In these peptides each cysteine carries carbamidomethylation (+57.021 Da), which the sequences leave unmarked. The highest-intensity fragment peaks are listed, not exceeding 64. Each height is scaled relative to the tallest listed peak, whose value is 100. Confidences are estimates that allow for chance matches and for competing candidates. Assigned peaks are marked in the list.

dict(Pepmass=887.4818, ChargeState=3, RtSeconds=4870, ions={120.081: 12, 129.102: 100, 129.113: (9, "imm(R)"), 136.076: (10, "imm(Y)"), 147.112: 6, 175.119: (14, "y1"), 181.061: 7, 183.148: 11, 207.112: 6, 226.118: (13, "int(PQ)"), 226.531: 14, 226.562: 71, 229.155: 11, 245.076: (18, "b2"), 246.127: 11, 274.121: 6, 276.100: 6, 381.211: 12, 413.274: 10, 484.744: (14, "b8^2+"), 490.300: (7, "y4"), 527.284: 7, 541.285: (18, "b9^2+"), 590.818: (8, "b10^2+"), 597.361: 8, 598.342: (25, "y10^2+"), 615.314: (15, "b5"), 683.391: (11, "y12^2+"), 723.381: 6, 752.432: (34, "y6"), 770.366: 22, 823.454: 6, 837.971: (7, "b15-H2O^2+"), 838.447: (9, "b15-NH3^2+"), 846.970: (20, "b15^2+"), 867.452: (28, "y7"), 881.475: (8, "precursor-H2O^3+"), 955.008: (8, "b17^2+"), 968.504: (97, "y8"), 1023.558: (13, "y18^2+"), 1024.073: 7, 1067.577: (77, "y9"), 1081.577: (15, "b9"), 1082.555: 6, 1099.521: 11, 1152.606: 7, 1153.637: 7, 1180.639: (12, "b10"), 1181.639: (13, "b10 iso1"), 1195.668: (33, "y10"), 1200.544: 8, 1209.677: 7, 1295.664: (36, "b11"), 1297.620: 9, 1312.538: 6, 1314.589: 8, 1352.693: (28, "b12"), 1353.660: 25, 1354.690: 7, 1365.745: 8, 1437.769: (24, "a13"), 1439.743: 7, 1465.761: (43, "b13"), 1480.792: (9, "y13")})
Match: DEITRPQQLVDGIKVTDYVITTR [99%]
PTMs: none | Elemental formula: C116H194N32O39 | Cleavages seen: 14 of 22 | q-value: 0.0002 | From protein: 4Fe-4S dicluster domain-containing protein (CBS1_09600, A0ABX5QU33) | Location: 361-383

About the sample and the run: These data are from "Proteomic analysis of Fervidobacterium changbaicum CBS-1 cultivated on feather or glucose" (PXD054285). Origin (species): Fervidobacterium changbaicum. Sample details: strain: CBS-1; genome: CP026721. Proteolysis: trypsin. For these measurements the instrument was Orbitrap Exploris 480.